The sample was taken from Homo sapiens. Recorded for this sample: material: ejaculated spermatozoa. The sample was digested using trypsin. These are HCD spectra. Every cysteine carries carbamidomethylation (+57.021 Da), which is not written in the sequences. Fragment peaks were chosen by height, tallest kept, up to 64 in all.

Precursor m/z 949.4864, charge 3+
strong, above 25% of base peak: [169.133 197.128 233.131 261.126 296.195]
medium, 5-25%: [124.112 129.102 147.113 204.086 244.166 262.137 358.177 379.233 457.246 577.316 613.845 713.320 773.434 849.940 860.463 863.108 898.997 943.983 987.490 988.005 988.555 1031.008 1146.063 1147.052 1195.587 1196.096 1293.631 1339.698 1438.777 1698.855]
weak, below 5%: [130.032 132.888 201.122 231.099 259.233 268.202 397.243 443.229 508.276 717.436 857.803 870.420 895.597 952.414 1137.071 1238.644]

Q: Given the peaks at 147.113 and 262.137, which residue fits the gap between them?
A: The observed gap, 115.024, agrees with the residue mass of aspartate (D), 115.027.

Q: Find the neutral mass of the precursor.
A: By the relation M = (m/z − 1.00728) × 3, M is 2845.437 Da.

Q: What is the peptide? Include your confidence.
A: M(ox)LPVVTESSTSPYVTSYKSPVTTLDK
How sure: 99%

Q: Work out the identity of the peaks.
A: 129.10 y1-H2O, 147.11 y1, 197.13 b2-CH4SO, 201.12 int. VT, 233.13 a2, 261.13 b2, 262.14 y2, 296.20 int. PVV, 358.18 b3, 397.24 int. PVVT, 457.25 b4, 577.32 y5, 773.43 y7, 849.94 y15++, 860.46 y8, 943.98 y17++, 987.49 y18++, 988.56 y9, 1031.01 y19++, 1137.07 y21-H2O++, 1146.06 y21++, 1195.59 y22++, 1196.10 y22++ isotope, 1238.64 y11, 1293.63 y24++, 1339.70 y12, 1438.78 y13, 1698.86 y15

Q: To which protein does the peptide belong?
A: Sperm equatorial segment protein 1 (SPESP1, Q6UW49), residues 161 to 186.

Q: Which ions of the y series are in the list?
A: y1, y2, y5, y7, y8, y9, y11, y12, y13, y15, y17, y18, y19, y21, y22 and y24.

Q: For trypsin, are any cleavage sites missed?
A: 1 left uncut: after K18.